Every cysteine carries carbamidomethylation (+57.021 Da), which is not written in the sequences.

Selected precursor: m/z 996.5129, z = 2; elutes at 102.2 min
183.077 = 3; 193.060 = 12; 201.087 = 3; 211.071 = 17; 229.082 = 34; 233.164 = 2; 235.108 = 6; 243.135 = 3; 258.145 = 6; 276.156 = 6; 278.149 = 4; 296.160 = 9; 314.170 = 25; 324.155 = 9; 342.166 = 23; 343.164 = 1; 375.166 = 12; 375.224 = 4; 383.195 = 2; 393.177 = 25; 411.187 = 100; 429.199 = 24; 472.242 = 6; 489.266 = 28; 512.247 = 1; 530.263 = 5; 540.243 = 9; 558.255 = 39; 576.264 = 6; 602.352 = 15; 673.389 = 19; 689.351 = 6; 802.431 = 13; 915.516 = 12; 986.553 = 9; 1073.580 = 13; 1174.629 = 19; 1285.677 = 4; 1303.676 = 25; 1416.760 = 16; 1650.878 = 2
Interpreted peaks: {"y2 +EK": 276.156, "y3 +V": 375.224, "y4 +N": 489.266, "y5 +L": 602.352, "y6 +A": 673.389, "y7 +E": 802.431, "y8 +L": 915.516, "y9 +A": 986.553, "y10 +S": 1073.580, "y11 +T": 1174.629, "y12 +E": 1303.676, "y13 +I": 1416.760, "b2 +[Acetyl]-EG": 229.082, "b3 +L": 342.166, "b4 +S": 429.199, "b5 +F": 576.264, "b6 +I": 689.351, "y2-18": 258.145, "y4-17": 472.242, "y12-18": 1285.677, "b2-18": 211.071, "b3-18": 324.155, "b4-18": 411.187, "b5-18": 558.255, "a2": 201.087, "a3": 314.170, "internal SF": 235.108, "internal IE": 243.135, "internal NVE": 343.164}
Assignment: [Acetyl]-EGLSFIETSALEALNVEK (85%); alternatively other (15%)
Modifications: acetylation on the N-terminus | Error: +0.7 ppm | Explained intensity: 85% | Bonds covered: 15 of 17 | Observed mass: 1991.011 Da | Order taken from the database: E1-G2, E17-K18

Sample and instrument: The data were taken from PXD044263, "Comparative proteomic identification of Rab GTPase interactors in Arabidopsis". Sampled organism(s): Arabidopsis thaliana. Experimental condition: strain: Col-0; material: roots; treatment: naphthyl acetic acid; dose: 5 µM; time: 3 days after treatment (17 days growth); medium: 0.3x Murashige and Skoog, 1% sucrose, liquid; extract: anti-GFP co-immunoprecipitation of crosslinked microsomes. The enzyme used for digestion was trypsin. Data acquired on Q Exactive.